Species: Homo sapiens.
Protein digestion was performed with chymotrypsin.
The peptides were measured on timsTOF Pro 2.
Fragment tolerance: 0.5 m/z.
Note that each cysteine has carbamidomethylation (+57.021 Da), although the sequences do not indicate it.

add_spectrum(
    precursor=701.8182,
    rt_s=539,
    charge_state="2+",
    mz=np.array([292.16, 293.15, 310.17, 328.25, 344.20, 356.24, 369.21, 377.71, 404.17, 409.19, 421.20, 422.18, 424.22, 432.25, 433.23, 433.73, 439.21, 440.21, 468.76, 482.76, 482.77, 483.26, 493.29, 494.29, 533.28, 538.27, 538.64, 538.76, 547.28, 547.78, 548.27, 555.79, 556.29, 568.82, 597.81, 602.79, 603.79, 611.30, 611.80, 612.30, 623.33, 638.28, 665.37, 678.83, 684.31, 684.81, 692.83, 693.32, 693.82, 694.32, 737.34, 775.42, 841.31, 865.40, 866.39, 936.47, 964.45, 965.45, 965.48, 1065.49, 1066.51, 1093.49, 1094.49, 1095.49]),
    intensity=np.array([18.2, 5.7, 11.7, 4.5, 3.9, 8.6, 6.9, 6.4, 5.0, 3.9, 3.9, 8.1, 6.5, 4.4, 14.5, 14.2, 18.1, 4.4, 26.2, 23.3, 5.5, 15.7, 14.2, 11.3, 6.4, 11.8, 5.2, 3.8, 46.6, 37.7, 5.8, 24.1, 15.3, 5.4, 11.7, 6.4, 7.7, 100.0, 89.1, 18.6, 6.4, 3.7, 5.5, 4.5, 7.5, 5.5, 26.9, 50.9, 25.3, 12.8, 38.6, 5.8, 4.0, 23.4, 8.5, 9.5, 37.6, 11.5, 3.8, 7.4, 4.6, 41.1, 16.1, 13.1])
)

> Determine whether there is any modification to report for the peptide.
Nope.

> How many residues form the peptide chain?
Its length is 11 residues.

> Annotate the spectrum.
611.30 [b10^2]; 547.28 [b9^2]; 1093.49 [b9]; 737.34 [b6]; 964.45 [b8]; 692.83 [precursor-H2O^2]; 865.40 [b7]; 482.76 [b8^2]; 292.16 [y2-H2O]; 439.21 [y3]; 1094.49 [b9 isotope]; 433.23 [b7^2]; 493.29 [b4]; 538.27 [y4]; 310.17 [y2]; 965.45 [b8 isotope]; 936.47 [a8]; 356.24 [b3]; 866.39 [b7 isotope]; 422.18 [y3-NH3]; 1065.49 [a9]; 328.25 [a3]; 440.21 [y3 isotope]; 421.20 [y3-H2O]

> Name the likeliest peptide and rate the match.
RAQHEDQVEQY, almost certain

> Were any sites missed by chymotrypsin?
No missed sites.